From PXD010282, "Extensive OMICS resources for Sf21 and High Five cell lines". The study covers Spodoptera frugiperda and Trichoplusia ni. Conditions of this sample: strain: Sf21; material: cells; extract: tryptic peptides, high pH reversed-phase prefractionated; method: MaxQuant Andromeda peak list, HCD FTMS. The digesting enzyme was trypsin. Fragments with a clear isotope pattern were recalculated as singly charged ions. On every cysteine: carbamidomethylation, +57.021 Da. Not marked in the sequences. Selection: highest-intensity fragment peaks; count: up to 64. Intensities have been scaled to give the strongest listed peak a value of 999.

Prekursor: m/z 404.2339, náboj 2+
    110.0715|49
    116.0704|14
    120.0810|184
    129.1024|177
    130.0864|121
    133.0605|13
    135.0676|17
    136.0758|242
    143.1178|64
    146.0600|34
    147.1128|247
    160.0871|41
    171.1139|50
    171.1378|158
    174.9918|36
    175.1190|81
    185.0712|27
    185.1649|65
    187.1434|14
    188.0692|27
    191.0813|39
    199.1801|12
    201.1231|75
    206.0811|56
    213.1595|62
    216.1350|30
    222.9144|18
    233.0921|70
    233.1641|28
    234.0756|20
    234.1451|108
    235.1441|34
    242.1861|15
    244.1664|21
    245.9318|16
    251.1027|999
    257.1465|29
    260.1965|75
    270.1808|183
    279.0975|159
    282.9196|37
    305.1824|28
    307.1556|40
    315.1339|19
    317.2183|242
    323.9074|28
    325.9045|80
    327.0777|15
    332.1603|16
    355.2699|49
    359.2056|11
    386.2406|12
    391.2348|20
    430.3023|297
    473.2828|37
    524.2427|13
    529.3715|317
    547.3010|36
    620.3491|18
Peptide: DYVLGLK (prob. 65%); or DYVLGIK (prob. 30%)
The sequence fits with Ile and with Leu.
Observed mass: 806.453 Da
Explained peaks under the best match: 129.1024 [y(1)-H2O], 130.0864 [y(1)-NH3], 136.0758 [Imm-Y], 143.1178 [internal LG-CO], 147.1128 [y(1)], 171.1139 [internal LG], 185.1649 [internal VL-CO], 213.1595 [internal VL], 242.1861 [y(2)-H2O], 251.1027 [a(2)], 260.1965 [y(2)], 270.1808 [internal VLG], 279.0975 [b(2)], 317.2183 [y(3)], 430.3023 [y(4)], 529.3715 [y(5)]